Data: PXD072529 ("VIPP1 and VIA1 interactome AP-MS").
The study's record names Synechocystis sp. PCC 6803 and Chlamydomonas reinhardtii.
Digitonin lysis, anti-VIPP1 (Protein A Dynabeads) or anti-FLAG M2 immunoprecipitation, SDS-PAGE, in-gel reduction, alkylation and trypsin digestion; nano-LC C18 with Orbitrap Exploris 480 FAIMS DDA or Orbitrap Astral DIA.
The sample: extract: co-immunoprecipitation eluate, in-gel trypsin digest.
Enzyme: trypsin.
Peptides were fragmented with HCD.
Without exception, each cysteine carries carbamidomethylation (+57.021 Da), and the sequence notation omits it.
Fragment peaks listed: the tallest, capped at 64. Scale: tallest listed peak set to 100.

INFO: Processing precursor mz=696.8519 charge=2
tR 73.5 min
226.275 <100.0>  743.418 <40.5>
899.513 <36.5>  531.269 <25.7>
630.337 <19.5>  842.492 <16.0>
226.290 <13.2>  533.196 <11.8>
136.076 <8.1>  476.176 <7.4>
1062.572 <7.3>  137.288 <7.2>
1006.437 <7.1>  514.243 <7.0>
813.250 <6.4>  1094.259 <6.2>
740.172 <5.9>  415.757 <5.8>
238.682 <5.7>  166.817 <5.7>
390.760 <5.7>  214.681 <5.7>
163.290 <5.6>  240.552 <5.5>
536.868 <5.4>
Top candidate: ESGGYGVIVPQMR (near certain)
Chemical formula: C60H97N17O19S | Calculated monoisotopic mass: 1391.6867 Da | Intensity explained: 48% | Species: Chlamydomonas reinhardtii | Stretches of unproven order: E1-G4, P10-R13
Peak assignments: 136.076 (immonium Y), 476.176 (b_5-H2O), 514.243 (y_4-NH3), 531.269 (y_4), 533.196 (b_6-H2O), 630.337 (y_5), 743.418 (y_6), 842.492 (y_7), 899.513 (y_8), 1062.572 (y_9)